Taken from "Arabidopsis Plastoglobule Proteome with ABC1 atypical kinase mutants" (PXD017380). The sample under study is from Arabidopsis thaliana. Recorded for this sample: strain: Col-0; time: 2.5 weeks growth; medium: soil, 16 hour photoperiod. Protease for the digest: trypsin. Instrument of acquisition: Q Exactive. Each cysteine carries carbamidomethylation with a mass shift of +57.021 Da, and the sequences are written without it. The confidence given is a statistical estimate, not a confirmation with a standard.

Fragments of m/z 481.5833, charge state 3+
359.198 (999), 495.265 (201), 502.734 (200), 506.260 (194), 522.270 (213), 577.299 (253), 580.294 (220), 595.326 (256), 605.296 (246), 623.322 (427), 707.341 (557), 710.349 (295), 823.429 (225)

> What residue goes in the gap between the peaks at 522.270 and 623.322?
Gap 101.052: threonine (T), residue mass 101.048.

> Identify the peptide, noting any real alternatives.
- AAIHETISNFPDK [high, 99%]

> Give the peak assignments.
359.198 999 y3
495.265 201 ?
502.734 200 ?
506.260 194 y4
522.270 213 b5
577.299 253 ?
580.294 220 ?
595.326 256 a6
605.296 246 b6-18
623.322 427 b6
707.341 557 y6
710.349 295 ?
823.429 225 b8

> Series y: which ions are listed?
y3, y4 and y6.

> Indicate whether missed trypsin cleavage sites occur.
No missed cleavages.

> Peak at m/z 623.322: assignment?
m/z 623.322 is due to b6, that is, the first 6 residues (AAIHET), charge 1+.